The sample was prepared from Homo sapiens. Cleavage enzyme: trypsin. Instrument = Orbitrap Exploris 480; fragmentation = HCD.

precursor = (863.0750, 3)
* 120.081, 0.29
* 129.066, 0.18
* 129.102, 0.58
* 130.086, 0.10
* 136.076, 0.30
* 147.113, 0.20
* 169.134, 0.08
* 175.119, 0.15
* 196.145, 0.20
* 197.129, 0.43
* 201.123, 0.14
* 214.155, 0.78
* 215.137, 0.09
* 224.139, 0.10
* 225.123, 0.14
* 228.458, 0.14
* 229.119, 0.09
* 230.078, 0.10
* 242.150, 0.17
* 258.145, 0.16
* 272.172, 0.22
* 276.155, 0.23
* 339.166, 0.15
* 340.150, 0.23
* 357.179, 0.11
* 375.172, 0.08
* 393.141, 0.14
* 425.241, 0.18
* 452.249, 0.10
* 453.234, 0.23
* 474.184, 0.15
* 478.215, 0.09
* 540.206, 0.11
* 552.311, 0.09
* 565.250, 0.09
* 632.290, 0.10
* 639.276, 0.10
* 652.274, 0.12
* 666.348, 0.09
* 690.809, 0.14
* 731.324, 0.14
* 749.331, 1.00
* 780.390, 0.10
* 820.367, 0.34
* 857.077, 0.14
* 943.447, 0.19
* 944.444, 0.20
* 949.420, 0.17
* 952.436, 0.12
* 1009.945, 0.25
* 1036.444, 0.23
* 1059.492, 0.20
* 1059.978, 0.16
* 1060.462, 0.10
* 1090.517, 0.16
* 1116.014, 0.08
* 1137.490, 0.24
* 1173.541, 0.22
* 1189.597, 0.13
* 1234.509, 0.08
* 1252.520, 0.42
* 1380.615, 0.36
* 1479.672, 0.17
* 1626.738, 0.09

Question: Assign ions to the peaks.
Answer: 120.081 [F immonium], 129.102 [y1-H2O+], 130.086 [y1-NH3+], 136.076 [Y immonium], 147.113 [y1+], 201.123 [internal-ID-CO], 214.155 [a2+], 224.139 [b2-H2O+], 225.123 [b2-NH3+], 229.119 [internal-ID], 230.078 [internal-DN], 242.150 [b2+], 258.145 [y2-H2O+], 276.155 [y2+], 339.166 [b3-H2O+], 340.150 [b3-NH3+], 357.179 [b3+], 375.172 [y7++], 393.141 [internal-DNY], 452.249 [b4-H2O+], 453.234 [b4-NH3+], 474.184 [internal-PSSSD], 478.215 [y4+], 540.206 [internal-DNYF], 552.311 [b5-NH3+], 565.250 [y5+], 652.274 [y6+], 666.348 [b6-H2O+], 690.809 [y13++], 731.324 [y7-H2O+], 749.331 [y7+], 780.390 [b7-H2O+], 820.367 [y8+], 857.077 [precursor-H2O+++], 943.447 [b8-H2O+], 944.444 [b8-NH3+], 949.420 [y9+], 952.436 [y17++], 1009.945 [y18++], 1036.444 [y10+], 1059.492 [y19++], 1090.517 [b9-H2O+], 1116.014 [y20++], 1137.490 [y11+], 1173.541 [y21++], 1189.597 [b10-H2O+], 1234.509 [y12-H2O+], 1252.520 [y12+], 1380.615 [y13+], 1479.672 [y14+], 1626.738 [y15+]

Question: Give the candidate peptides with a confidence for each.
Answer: QIDLVDNYFVKDTSEAPSSSDEK
Chance of being right: 99%
Other possibilities: nothing close

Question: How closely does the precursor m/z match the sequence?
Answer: Since the calculated m/z is 863.0731, the error works out to +2.3 ppm.

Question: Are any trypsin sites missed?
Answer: Missed cleavage count: 1; located after K11.